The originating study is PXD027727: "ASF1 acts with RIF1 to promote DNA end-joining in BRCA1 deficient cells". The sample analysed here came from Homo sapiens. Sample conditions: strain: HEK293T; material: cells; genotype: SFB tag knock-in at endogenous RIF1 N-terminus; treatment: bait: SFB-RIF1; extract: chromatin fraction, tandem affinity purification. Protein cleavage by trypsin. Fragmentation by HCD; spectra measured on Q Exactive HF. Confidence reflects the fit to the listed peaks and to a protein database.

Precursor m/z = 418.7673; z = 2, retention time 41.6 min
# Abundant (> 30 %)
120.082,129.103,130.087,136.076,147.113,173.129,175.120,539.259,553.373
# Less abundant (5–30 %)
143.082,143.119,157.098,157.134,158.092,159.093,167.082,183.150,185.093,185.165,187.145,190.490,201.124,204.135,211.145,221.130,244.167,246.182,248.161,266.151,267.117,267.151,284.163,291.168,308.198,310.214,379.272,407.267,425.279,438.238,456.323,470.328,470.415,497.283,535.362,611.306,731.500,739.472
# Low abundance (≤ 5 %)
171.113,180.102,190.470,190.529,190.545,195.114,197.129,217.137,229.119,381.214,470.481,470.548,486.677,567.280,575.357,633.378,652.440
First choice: PSVPPLVK
Confidence: 99%
PTMs: none; Formula: C40H69N9O10; Calculated mass: 835.5167 Da; Mass error: +3.9 ppm; Bonds covered: 6 of 7; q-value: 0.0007; Protein: Nucleoporin NDC1 (NDC1, Q9BTX1); Taxon: Homo sapiens; Observed mass: 835.520 Da; Residues whose order the peaks leave open: P5-L6
What each peak is:
y1-H2O	129.103
y1-NH3	130.087
y1	147.113
a2	157.098
b2-H2O	167.082
b2	185.093
y2	246.182
b3-H2O	266.151
b3	284.163
internal PPL	308.198
internal PLV	310.214
b4	381.214
internal VPPL	407.267
y4	456.323
y5	553.373
y6	652.440
y7	739.472